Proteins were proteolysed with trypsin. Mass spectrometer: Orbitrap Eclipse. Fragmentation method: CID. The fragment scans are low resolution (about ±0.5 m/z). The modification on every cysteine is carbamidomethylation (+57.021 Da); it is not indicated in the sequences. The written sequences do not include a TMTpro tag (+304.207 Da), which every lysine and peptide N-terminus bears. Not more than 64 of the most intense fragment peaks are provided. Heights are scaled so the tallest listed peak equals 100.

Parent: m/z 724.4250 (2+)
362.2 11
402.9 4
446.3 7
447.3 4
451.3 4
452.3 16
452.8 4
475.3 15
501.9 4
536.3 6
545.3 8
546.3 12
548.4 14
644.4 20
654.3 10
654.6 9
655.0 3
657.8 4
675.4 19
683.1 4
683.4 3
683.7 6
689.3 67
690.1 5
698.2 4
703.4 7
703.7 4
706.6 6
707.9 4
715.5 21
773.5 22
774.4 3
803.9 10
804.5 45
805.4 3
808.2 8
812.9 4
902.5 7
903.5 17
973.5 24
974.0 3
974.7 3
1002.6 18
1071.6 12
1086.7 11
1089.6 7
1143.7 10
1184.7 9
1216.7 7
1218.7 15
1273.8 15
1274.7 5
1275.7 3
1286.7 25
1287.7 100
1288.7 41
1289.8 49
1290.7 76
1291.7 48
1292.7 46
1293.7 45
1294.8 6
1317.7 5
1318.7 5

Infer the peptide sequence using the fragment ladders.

A neutral mass of 1446.835 Da follows from the precursor at m/z 724.4250 with charge 2+.

With water plus a proton (19.018) as the starting point, the y ladder from the C-terminus reads:
y ion 446.3: +427.3 = residues not identified by this step
y ion 545.3: +99.0 = V
y ion 644.4: +99.1 = V
y ion 773.5: +129.1 = E
y ion 902.5: +129.0 = E
y ion 973.5: +71.0 = A
y ion 1086.7: +113.2 = L/I
How far from the last y ion to MH+? 361.1 = G with the terminal +304.21

Reading from the N-terminal end, the b series starts at a proton (1.007):
b1 362.2: +361.2 = G with the terminal +304.21
b2 475.3: +113.1 = L/I
b3 546.3: +71.0 = A
b4 675.4: +129.1 = E
b5 804.5: +129.1 = E
b6 903.5: +99.0 = V
b7 1002.6: +99.1 = V
b8 1089.6: +87.0 = S
b10 1273.8: +184.2 = possibly A + L/I, or P + S (order not shown)
Subtract the last b ion from the whole peptide (MH+, less water): 156.0 = R

The steps fix GLAEEVVS<gap 184.2>R, where a mass stands for residues that they leave open. Any L could be I.

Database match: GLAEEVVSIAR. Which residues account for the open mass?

IA accounts for the 184.2 gap (calc. 184.121).
Total: 1446.837 Da calculated, 1446.835 Da from the precursor.

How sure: 99%
Labelled peaks: {"362.2": "b1", "446.3": "y4", "475.3": "b2", "545.3": "y5", "546.3": "b3", "644.4": "y6", "675.4": "b4", "715.5": "prec-18^2", "773.5": "y7", "774.4": "y7 M+1", "804.5": "b5", "805.4": "b5 M+1", "902.5": "y8", "903.5": "b6", "973.5": "y9", "1002.6": "b7", "1071.6": "b8-18", "1086.7": "y10", "1089.6": "b8", "1184.7": "b9-18", "1273.8": "b10", "1274.7": "b10 M+1"}